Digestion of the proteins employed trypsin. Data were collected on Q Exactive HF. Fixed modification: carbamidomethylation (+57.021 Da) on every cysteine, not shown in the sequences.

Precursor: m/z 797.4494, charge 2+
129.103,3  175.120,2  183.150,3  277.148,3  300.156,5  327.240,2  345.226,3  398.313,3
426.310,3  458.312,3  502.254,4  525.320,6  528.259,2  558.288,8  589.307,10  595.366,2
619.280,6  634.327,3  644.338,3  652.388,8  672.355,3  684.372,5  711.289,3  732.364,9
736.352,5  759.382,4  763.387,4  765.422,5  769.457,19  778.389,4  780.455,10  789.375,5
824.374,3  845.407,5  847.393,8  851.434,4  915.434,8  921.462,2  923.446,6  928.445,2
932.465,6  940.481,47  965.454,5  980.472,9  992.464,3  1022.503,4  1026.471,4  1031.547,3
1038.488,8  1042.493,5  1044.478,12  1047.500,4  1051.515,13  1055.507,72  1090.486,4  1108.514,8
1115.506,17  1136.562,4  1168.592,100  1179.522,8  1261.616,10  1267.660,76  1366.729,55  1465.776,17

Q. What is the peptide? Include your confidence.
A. KVVVIDCQGHLLGR, confident

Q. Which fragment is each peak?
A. [(175.120, "y1"), (327.240, "b3"), (345.226, "y3"), (398.313, "a4"), (426.310, "b4"), (458.312, "y4"), (528.259, "y9^2"), (595.366, "y5"), (634.327, "y11^2"), (652.388, "y6"), (780.455, "y7"), (923.446, "y8-NH3"), (940.481, "y8"), (1038.488, "y9-NH3"), (1055.507, "y9"), (1168.592, "y10"), (1267.660, "y11"), (1366.729, "y12")]

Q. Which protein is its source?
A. 60s ribosomal protein L13a, putative (BN1205_085260, B9PT75, Toxoplasma gondii), residues 88 to 101.